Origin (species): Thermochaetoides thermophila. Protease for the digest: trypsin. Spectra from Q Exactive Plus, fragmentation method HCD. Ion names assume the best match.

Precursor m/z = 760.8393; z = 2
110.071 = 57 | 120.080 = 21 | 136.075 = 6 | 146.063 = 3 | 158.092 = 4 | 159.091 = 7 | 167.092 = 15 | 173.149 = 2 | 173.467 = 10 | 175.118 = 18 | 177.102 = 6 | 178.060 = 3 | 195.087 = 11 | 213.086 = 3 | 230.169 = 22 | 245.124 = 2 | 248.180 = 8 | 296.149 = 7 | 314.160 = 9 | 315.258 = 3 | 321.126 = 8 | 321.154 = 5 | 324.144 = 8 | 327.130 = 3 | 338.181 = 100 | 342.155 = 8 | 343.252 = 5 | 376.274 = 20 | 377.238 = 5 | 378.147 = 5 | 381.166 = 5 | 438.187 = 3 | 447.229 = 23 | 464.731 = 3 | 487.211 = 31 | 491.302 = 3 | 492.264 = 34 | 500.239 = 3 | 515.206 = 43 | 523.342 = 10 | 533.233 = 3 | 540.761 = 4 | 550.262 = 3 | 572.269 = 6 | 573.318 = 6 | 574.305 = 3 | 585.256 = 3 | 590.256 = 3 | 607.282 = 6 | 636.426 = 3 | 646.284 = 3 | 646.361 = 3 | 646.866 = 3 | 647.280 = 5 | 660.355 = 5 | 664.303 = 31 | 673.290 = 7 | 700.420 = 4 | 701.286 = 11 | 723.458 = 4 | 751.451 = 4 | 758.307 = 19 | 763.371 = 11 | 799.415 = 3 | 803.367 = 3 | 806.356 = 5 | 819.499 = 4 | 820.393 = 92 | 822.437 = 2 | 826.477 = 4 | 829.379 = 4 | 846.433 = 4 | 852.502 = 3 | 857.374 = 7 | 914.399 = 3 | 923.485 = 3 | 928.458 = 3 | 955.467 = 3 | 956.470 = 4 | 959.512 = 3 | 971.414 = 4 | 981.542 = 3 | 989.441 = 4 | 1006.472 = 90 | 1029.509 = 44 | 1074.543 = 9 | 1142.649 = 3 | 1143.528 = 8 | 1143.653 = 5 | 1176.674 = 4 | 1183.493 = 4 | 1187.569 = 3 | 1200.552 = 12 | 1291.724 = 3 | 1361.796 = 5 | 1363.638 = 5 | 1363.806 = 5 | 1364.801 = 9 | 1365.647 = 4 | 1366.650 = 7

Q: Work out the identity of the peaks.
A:
| m/z | ion |
|---|---|
| 175.12 | y1+ |
| 338.18 | y2+ |
| 550.26 | y4+ |
| 607.28 | y5+ |
| 664.30 | y6+ |
| 763.37 | y7+ |
| 820.39 | y8+ |
| 1006.47 | y9+ |
| 1143.53 | y10+ |
| 572.27 | y10++ |
| 1200.55 | y11+ |
| 321.13 | b2+ |
| 378.15 | b3+ |
| 515.21 | b4+ |
| 701.29 | b5+ |
| 758.31 | b6+ |
| 857.37 | b7+ |
| 914.40 | b8+ |
| 971.41 | b9+ |
| 1183.49 | b11+ |
| 158.09 | y1-NH3+ |
| 321.15 | y2-NH3+ |
| 533.23 | y4-NH3+ |
| 590.26 | y5-NH3+ |
| 647.28 | y6-NH3+ |
| 324.14 | y6-NH3++ |
| 803.37 | y8-NH3+ |
| 989.44 | y9-NH3+ |
| 146.06 | a1+ |
| 487.21 | a4+ |
| 673.29 | a5+ |
| 829.38 | a7+ |
| 167.09 | internal GH-CO |
| 195.09 | internal GH |
| 213.09 | internal PD |
| 327.13 | internal GGPD |
| 342.16 | internal FGH |
| 381.17 | internal GHW |
| 438.19 | internal GHWG |
| 110.07 | imm(H) |
| 120.08 | imm(F) |
| 136.08 | imm(Y) |
| 159.09 | imm(W) |

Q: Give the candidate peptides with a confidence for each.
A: (ac)-MFGHWGVGGPDYR
P(correct): 0.99

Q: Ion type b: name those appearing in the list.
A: b2, b3, b4, b5, b6, b7, b8, b9 and b11.

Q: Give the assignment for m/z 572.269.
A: m/z 572.269 is assigned as y10++, that is, the last 10 residues (HWGVGGPDYR), charge 2+.

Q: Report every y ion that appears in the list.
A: y1, y2, y4, y5, y6, y7, y8, y9, y10 and y11.

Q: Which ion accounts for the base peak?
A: That's y2+ at m/z 338.181, in other words the last 2 residues (YR), charge 1+.